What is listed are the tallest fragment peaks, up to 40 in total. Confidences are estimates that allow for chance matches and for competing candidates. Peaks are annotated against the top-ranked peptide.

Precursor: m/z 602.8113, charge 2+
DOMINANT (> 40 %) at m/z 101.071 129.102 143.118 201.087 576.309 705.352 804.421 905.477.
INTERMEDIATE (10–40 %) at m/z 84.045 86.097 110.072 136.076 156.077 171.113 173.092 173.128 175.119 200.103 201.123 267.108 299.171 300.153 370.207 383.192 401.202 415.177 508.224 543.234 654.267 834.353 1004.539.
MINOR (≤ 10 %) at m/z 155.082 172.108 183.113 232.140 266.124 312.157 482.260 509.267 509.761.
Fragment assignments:
mz,ion
175.119,y1 +R
232.140,y2 +G
576.309,y6
705.352,y7 +E
804.421,y8 +V
905.477,y9 +T
1004.539,y10 +V
201.087,b2 +AE
300.153,b3 +V
401.202,b4 +T
383.192,b4-H2O
482.260,b5-H2O
173.092,a2
143.118,internal IG-CO
171.113,internal IG
173.128,internal VT-CO
183.113,internal VT-H2O
201.123,internal VT
84.045,E-H2O immonium
86.097,L/I immonium
Proposed peptides:
#1 AEVTVEGSSIGR (0.99)
Modified residues: none; Elemental formula: C49H85N15O20; Theoretical neutral mass: 1203.6095 Da; Intensity explained: 67%; Bonds covered: 7 of 11; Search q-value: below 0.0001

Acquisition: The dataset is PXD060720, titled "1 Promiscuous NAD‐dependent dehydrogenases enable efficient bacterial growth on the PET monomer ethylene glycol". The sample comes from Paracoccus denitrificans SD1. Sample conditions: material: cells. Proteins were proteolysed with trypsin. The spectra come from Orbitrap Exploris 480, and fragmentation was by HCD.